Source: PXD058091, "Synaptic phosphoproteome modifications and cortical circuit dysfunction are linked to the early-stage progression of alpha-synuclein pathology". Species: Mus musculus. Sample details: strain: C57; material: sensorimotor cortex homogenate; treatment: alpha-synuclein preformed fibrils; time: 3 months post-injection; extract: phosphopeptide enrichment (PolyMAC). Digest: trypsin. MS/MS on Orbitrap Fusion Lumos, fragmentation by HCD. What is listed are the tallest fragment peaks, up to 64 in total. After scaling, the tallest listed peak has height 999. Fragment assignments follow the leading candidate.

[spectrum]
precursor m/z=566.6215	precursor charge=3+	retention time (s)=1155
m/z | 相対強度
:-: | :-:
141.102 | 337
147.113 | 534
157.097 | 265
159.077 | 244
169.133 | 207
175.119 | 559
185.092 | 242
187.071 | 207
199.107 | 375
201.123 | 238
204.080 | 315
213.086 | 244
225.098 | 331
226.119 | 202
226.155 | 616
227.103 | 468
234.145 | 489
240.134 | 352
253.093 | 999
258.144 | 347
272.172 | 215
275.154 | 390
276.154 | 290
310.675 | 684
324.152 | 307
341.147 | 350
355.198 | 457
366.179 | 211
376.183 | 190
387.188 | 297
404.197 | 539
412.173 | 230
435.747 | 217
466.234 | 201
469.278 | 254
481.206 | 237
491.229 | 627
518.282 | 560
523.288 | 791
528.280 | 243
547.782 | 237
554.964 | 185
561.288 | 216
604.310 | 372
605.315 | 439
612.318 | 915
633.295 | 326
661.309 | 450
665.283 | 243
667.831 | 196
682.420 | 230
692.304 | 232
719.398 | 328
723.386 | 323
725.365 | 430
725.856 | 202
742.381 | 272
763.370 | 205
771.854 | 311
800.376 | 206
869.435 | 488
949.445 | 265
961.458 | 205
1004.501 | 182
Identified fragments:
147.113 y1
404.197 y3
491.229 y4
604.310 y5
961.458 y8
723.386 y12^2
528.280 y13^3
253.093 b2
366.179 b3
481.206 b4
547.782 b9^2
225.098 a2
Interpretation: DHLDKKEDLISPC[Carbamidomethyl]K
Assignment confidence: firm
Not ruled out: none found
Calculated monoisotopic mass: 1696.8454 Da
Precursor mass error: -1.6 ppm
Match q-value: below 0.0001
Source protein: Rho-associated protein kinase 1 (Rock1, P70335)
Location: 1271-1284
Neutral mass: 1696.843 Da
Residues the ladder does not order: E7-L9, P12-C13